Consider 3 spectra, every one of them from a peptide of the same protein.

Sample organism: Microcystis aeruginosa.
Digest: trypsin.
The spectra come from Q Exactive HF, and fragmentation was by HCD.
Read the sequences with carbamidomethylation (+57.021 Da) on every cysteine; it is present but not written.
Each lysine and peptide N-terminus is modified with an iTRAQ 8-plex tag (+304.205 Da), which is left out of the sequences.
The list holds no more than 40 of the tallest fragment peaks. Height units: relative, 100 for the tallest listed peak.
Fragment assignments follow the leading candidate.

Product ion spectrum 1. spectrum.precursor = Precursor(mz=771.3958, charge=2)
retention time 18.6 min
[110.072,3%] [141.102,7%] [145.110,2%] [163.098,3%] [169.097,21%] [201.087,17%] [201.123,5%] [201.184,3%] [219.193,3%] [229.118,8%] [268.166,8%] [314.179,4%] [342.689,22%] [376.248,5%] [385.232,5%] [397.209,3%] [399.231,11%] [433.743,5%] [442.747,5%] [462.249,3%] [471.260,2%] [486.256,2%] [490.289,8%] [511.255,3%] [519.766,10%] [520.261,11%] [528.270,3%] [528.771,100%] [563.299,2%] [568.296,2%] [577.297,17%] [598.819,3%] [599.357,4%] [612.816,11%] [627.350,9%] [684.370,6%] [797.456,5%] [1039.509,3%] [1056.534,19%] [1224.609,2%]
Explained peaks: 486.256 y5; 376.248 b1 +A; 490.289 b2 +N; 627.350 b3 +H; 684.370 b4 +G; 797.456 b5 +L; 442.747 b6++ +S; 471.260 b7++ +G; 1056.534 b8 +D; 528.771 b8++; 577.297 b9++ +P; 612.816 b10++ +A; 201.087 y2-H2O; 433.743 b6-H2O++; 462.249 b7-H2O++; 1039.509 b8-NH3; 519.766 b8-H2O++; 520.261 b8-NH3++; 568.296 b9-H2O++; 599.357 a3; 141.102 internal-PA-CO; 169.097 internal-PA; 201.123 internal-LS; 229.118 internal-VE; 268.166 internal-PAV; 397.209 internal-PAVE; 110.072 imm H
Assignment: ANHGLSGDPAVEA - very high, 99%

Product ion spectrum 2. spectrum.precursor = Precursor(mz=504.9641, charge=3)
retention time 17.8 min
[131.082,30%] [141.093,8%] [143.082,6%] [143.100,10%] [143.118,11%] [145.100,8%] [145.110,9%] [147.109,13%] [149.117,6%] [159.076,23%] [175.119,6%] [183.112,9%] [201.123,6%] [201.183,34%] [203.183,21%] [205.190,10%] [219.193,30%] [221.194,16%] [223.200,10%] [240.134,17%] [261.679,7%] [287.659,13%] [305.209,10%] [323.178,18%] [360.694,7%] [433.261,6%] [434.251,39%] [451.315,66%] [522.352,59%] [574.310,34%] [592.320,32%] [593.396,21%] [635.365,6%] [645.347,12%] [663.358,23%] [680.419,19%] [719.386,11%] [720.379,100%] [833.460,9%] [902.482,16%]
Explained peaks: 451.315 y1 +K; 522.352 y2 +A; 261.679 y2++; 680.419 y4 +SA; 434.251 b1 +Q[Deamidated]; 592.320 b3 +AS; 663.358 b4 +A; 720.379 b5 +G; 833.460 b6 +L; 574.310 b3-H2O; 645.347 b4-H2O; 902.482 b7-H2O; 635.365 a4; 131.082 internal-AS-CO; 143.082 internal-AA; 159.076 internal-AS; 183.112 internal-LS-H2O; 201.123 internal-LS; 305.209 cleaved tag
Assignment: Q[Deamidated]ASAGLSAAK - very high, 99%

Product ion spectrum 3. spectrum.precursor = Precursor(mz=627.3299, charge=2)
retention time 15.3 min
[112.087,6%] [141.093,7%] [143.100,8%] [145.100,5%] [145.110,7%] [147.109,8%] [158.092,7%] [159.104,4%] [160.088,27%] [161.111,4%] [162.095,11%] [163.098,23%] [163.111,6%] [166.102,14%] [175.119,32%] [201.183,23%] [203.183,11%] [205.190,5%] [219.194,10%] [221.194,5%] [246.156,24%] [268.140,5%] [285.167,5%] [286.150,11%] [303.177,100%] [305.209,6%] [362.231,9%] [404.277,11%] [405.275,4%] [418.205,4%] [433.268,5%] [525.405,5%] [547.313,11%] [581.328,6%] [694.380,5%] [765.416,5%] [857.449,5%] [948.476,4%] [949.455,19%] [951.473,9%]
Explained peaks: 175.119 y1 +R; 303.177 y2 +Q; 418.205 y3 +D; 362.231 b1 +G; 433.268 b2 +A; 547.313 b3 +N; 694.380 b4 +F; 765.416 b5 +A; 951.473 b7 +AD; 158.092 y1-NH3; 285.167 y2-H2O; 286.150 y2-NH3; 405.275 a2; 112.087 imm R-NH3; 305.209 cleaved tag
Assignment: GANFAADQR - very high, 99%

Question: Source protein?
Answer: Phycocyanin alpha subunit (cpcA1, B0JHB6).

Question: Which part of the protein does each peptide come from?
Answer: QASAGLSAAK (33-42), GANFAADQR (71-79), ANHGLSGDPAVEA (138-150).

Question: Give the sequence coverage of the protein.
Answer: 32 of 162 residues, which is 20%.